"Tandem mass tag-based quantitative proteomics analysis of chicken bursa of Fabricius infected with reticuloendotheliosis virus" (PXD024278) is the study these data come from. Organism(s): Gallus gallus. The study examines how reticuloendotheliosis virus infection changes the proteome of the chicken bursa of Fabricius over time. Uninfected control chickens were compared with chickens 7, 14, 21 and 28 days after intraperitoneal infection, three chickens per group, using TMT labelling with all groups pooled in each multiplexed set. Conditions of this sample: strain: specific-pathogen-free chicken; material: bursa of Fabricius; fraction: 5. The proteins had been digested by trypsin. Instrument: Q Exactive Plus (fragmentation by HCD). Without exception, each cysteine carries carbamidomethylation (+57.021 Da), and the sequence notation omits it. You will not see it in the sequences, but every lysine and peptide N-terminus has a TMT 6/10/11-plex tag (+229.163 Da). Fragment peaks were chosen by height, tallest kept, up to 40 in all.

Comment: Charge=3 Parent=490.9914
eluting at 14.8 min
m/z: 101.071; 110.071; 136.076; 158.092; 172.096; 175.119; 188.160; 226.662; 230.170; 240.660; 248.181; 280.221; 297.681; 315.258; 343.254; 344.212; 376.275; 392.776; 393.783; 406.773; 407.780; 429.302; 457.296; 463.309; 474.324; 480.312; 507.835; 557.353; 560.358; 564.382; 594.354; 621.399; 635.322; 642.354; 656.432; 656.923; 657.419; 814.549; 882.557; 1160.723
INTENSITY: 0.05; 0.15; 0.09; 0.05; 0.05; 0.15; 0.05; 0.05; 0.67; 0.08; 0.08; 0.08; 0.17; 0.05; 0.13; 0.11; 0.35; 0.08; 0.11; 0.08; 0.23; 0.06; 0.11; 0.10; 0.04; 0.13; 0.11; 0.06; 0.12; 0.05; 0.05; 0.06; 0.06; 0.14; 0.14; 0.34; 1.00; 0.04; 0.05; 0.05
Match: NIKPPSK - very high, 99%
Mods: only the fixed ones
Molecular formula: C59[13C]12H122N13[15N]3O16
Theoretical neutral mass: 1469.9538 Da
Precursor mass error: -1.0 ppm
Intensity explained: 53%
Observed mass: 1469.952 Da
Order taken from the database: none
Peaks accounted for:
| m/z | ion |
|---|---|
| 376.28 | y_1+ |
| 463.31 | y_2+ |
| 560.36 | y_3+ |
| 657.42 | y_4+ |
| 507.84 | y_5++ |
| 564.38 | y_6++ |
| 344.21 | b_1+ |
| 457.30 | b_2+ |
| 814.55 | b_3+ |
| 407.78 | b_3++ |
| 429.30 | a_2+ |
| 230.17 | intact tag |